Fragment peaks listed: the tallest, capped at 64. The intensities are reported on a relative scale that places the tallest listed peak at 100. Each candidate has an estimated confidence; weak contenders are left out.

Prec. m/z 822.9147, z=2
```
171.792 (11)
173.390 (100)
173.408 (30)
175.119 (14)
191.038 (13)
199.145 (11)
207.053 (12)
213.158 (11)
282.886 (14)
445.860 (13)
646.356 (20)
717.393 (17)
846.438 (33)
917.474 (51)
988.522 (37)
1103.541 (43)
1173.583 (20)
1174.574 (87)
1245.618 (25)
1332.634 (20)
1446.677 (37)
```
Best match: VVNSAADAAEALASAQ(deam)R - 0.95
Modifications: deamidation on Q16
Calculated mass: 1643.8115 Da
Explained intensity: 64%
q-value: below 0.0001
Measured neutral mass: 1643.815 Da
Residues the ladder does not order: L12-Q16
Peaks accounted for: 1174.574: y12, 917.474: y9, 1103.541: y11, 1446.677: y15, 988.522: y10, 846.438: y8, 1245.618: y13, 646.356: y6, 1332.634: y14, 717.393: y7, 175.119: y1, 199.145: b2

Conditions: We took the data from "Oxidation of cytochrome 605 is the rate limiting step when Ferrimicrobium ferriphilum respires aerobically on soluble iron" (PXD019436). Material from Ferrimicrobium acidiphilum DSM 19497 was analysed. Recorded for this sample: run type: fraction series; strain: DSM 19497; material: cells; fraction: basic reverse phase fraction 08. Digestion: trypsin. The mass spectrometer used was Orbitrap Fusion, with HCD as the fragmentation method.